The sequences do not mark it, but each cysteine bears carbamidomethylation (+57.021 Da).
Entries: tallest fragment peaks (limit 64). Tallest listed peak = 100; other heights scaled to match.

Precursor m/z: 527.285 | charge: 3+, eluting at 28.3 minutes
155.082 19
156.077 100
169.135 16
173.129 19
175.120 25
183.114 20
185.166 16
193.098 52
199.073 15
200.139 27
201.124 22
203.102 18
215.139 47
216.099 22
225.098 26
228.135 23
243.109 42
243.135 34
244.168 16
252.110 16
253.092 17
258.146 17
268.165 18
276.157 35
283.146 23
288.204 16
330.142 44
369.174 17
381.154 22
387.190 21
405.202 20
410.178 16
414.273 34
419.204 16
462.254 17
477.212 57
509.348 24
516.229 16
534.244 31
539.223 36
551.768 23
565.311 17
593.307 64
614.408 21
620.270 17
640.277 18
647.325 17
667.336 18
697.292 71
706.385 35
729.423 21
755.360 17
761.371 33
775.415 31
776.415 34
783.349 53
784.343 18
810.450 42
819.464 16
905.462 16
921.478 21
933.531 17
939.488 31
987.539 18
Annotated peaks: 200.139 = a2 | 203.102 = y3++ | 228.135 = b2 | 258.146 = y2-H2O | 276.157 = y2 | 381.154 = internal-NEH | 387.190 = y3-H2O | 405.202 = y3 | 477.212 = b4-NH3 | 516.229 = y4-H2O | 534.244 = y4 | 565.311 = a5 | 593.307 = b5 | 647.325 = y5 | 706.385 = b6 | 761.371 = y6 | 819.464 = b7 | 933.531 = b8 | 987.539 = y8
Peptide call: INEHVLLNLEEEK
Match probability: 99%
Mods: none
Calculated monoisotopic mass: 1578.8253 Da
Intensity explained: 29%
Bond coverage: 8 of 12

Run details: Recorded for this sample: organism: Plasmodium falciparum; strain: NF54; extract: streptavidin pull-down of biotinylated proteins; method: nanoLC-MS/MS Orbitrap Exploris 480 DDA positive mode. Proteins were digested with trypsin. These are HCD spectra.